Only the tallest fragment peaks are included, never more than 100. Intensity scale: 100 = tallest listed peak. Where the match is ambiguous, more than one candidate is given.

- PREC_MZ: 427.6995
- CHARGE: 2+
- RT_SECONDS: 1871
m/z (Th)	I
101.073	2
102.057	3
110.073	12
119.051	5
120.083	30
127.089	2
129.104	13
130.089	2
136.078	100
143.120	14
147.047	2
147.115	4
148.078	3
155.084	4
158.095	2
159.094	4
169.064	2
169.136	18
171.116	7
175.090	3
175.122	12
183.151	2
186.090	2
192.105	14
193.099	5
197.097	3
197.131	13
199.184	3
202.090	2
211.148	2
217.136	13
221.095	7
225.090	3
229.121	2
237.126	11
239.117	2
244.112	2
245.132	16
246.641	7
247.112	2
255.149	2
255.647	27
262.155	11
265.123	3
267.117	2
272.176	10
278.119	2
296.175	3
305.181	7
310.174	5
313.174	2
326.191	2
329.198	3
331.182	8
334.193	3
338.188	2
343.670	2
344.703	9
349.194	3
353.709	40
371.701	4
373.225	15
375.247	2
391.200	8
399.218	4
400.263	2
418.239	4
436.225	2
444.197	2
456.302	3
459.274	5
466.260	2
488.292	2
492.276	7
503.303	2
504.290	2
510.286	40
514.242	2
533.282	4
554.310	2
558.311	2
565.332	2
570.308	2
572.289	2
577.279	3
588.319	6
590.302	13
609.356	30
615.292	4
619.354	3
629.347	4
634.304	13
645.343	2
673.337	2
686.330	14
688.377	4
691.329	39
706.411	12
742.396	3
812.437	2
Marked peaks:
| m/z | ion |
|---|---|
| 175.12 | y1 |
| 262.16 | y2 |
| 391.20 | y3 |
| 577.28 | y4 |
| 634.30 | y5 |
| 691.33 | y6 |
| 221.10 | b2 |
| 278.12 | b3 |
| 158.10 | y1-NH3 |
| 193.10 | a2 |
| 102.06 | Imm-E |
| 136.08 | Imm-Y |
| 159.09 | Imm-W |
Hits:
#1 YGGWESR	0.99
Elemental formula: C38H51N11O12
Theoretical neutral mass: 853.3719 Da
Stretches of unproven order: none

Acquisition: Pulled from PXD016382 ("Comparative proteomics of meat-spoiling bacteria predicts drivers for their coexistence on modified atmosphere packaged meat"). Experimental condition: material: bacterial cells; medium: meat simulation medium; time: exponential growth phase. enzyme=trypsin. Mass spectrometer Q Exactive HF-X, fragmentation HCD.